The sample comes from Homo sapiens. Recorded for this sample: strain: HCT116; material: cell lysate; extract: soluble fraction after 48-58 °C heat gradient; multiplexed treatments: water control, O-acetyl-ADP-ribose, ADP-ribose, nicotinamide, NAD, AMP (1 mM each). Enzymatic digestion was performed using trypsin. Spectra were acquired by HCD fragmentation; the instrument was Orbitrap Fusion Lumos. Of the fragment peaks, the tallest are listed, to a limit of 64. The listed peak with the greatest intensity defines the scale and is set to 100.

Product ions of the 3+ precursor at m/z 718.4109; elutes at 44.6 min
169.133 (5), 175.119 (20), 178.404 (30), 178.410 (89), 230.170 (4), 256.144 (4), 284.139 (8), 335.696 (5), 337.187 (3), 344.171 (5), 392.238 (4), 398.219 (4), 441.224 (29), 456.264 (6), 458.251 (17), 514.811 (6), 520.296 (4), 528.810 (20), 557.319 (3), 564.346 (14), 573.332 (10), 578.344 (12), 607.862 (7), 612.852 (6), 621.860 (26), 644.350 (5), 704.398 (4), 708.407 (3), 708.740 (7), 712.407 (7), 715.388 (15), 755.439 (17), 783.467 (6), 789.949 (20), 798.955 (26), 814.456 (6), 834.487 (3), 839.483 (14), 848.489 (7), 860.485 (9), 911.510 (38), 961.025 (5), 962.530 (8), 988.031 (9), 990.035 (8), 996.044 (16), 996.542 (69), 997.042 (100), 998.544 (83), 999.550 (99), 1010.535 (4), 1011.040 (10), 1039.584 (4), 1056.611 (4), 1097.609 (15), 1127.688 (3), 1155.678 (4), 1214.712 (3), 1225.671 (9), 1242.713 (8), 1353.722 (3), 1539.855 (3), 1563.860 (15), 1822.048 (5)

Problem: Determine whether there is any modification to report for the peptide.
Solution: Yes. To report: a TMTpro tag on the N-terminus.

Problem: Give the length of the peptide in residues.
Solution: 16 residues.

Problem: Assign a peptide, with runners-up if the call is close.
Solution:
#1 [TMTpro]-ERPLQQVSPVASVPWR: 0.99

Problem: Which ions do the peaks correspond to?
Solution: {"y9+i": 999.550, "y9": 998.544, "y8": 911.510, "y3-NH3": 441.224, "b12²⁺": 798.955, "b8²⁺": 621.860, "b6²⁺": 528.810, "b12-H2O²⁺": 789.949, "y1": 175.119, "y3": 458.251, "b11²⁺": 755.439, "y14": 1563.860, "y6": 715.388, "y10": 1097.609, "b13-H2O²⁺": 839.483, "b7²⁺": 578.344, "b2-NH3": 573.332, "y15²⁺": 860.485, "y11": 1225.671, "int. PW": 284.139, "b8": 1242.713, "prec-H2O³⁺": 712.407, "b13²⁺": 848.489, "b4-NH3": 783.467, "y7": 814.456, "b8-H2O²⁺": 612.852, "b3-NH3²⁺": 335.696, "y5": 644.350, "y2-NH3": 344.171, "b4-NH3²⁺": 392.238, "b7": 1155.678, "int. PW-CO": 256.144, "b6-NH3": 1039.584, "b6": 1056.611, "b6-NH3²⁺": 520.296, "y12": 1353.722, "a7": 1127.688, "a8": 1214.712, "y4": 557.319}

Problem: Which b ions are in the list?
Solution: b6, b7, b8, b11, b12 and b13.

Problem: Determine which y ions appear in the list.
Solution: y1, y3, y4, y5, y6, y7, y8, y9, y10, y11, y12, y14 and y15.